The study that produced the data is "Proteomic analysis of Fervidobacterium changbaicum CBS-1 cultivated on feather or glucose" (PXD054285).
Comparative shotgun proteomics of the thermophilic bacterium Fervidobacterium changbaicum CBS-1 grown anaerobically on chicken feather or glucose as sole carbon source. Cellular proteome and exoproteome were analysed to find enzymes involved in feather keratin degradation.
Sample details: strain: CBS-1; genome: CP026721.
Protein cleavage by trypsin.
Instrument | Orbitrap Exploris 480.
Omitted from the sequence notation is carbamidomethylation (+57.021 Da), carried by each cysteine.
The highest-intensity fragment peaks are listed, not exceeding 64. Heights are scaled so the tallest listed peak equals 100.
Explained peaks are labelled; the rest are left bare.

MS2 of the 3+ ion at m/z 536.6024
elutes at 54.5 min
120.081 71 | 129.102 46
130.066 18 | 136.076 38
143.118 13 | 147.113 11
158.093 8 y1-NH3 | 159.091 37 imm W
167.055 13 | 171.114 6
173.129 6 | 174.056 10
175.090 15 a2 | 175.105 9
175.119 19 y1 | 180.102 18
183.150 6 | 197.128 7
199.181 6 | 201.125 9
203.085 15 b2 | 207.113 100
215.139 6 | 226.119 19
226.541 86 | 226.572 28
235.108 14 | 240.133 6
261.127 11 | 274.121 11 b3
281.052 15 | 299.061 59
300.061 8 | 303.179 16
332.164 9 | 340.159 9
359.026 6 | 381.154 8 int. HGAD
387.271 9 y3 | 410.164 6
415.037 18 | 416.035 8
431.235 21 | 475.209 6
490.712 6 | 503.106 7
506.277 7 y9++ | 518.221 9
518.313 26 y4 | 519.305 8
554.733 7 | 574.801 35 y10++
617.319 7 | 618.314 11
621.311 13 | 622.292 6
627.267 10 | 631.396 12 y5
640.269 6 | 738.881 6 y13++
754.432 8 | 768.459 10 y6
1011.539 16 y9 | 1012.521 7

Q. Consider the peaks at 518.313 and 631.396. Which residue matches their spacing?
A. The spacing of 113.083 matches leucine or isoleucine (L/I), whose residue mass is 113.084.

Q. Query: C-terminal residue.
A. Arginine, symbol R.

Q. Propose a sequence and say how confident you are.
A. MAAWHGADHIMVIR
Estimated confidence: near certain, 99%
Alternatives: n/a

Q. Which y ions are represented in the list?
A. y1, y3, y4, y5, y6, y9, y10 and y13.

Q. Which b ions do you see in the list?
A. b2 and b3.